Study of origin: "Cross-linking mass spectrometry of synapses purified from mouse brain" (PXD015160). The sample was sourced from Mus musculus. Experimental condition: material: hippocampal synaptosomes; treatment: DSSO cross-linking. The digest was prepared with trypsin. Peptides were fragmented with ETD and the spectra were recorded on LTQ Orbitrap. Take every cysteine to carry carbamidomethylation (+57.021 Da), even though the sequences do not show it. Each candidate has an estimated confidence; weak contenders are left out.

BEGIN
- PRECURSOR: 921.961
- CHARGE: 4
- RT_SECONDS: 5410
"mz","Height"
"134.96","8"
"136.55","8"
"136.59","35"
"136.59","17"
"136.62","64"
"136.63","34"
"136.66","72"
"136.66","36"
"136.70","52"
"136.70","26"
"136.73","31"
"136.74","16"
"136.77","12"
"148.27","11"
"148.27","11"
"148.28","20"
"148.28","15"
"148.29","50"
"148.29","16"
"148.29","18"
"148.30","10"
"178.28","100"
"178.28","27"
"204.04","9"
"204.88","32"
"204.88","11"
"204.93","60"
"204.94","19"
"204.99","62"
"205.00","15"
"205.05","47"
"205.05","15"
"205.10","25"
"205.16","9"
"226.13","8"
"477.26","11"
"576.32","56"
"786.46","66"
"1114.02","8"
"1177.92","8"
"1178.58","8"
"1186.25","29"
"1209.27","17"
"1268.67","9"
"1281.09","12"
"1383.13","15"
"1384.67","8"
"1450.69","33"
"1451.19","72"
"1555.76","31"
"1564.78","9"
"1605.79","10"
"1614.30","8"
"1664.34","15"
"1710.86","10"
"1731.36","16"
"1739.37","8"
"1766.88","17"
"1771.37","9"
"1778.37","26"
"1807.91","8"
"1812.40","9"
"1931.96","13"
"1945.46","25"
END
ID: HAGPPVLPRPSSTFNTVSRPQYQDM[Oxidation]VPVAYNDK
Certainty: about even
Precursor neutral mass: 3683.815 Da
Marked peaks:
1450.69,z25^2
1555.76,z27^2
1177.92,z32^3
226.13,c2
477.26,c5
576.32,c6
786.46,c8
1778.37,c32^2
1451.19,z25^2 13C